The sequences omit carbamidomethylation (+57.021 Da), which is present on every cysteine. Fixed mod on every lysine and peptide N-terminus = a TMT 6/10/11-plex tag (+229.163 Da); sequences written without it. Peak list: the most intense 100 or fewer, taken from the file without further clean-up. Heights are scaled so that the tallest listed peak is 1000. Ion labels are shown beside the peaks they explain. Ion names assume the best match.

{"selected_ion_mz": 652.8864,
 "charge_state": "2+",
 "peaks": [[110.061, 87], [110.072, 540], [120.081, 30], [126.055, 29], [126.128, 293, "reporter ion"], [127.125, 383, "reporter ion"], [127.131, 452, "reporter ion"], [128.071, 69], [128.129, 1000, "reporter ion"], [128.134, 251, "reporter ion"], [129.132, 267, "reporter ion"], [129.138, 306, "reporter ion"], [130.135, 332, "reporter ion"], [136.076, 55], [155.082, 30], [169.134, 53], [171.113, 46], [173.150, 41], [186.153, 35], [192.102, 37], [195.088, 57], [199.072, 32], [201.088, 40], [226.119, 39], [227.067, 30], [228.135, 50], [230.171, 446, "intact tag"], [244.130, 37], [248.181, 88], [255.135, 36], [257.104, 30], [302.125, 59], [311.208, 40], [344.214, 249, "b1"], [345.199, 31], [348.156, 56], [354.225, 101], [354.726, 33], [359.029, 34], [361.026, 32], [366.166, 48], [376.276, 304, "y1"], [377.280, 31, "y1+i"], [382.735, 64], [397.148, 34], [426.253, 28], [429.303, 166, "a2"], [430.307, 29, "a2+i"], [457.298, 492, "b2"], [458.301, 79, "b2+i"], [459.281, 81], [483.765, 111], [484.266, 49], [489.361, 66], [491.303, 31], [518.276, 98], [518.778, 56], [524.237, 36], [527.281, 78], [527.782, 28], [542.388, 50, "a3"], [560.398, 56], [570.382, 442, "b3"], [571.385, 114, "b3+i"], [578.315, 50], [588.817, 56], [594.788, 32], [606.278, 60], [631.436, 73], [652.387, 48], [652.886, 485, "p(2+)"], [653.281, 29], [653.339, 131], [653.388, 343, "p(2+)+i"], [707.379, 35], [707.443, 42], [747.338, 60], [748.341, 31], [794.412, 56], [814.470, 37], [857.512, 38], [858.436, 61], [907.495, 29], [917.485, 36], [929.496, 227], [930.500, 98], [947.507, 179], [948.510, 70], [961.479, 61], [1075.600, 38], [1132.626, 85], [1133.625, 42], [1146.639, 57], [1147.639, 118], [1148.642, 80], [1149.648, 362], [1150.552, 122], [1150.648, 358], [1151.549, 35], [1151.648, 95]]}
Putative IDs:
1. NILQCAK (90%)
PTMs: only the fixed ones | Monoisotopic mass: 1303.7688 Da | Bonds covered: 4 of 6 | Observed mass: 1303.758 Da

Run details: Source organism: Mus musculus. Recorded for this sample: strain: C57BL/6J; material: pancreatic islets.